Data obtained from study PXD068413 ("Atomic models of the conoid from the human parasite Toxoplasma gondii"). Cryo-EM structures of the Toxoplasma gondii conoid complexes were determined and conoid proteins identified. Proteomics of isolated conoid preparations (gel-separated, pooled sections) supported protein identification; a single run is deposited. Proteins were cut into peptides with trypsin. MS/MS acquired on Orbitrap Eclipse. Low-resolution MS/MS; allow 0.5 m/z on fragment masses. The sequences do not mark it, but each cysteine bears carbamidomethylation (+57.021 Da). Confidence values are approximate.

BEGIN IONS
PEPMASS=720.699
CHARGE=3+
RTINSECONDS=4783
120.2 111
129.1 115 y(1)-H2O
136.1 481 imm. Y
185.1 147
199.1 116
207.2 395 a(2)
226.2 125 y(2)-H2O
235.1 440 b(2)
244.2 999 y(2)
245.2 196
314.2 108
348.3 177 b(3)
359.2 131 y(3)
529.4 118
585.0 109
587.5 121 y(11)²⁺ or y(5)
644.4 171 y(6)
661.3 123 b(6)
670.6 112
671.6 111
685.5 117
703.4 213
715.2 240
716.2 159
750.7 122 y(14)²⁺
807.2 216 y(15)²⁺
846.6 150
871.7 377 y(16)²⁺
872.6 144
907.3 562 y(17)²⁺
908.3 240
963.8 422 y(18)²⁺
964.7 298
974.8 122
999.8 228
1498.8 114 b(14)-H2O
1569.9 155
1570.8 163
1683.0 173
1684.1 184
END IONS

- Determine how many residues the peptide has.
  The peptide has 20 residues.

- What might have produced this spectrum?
  YALAELLRGEAEEAGEVDPK
Conf.: confident, 99%
Other candidates: -

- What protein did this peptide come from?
  Thioredoxin, putative (TGME49_216510, S8EQ99), residues 352 to 371.

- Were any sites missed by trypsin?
  1 altogether: after R8.

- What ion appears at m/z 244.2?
  At m/z 244.2: y(2), corresponding to the last 2 residues (PK), charge 1+.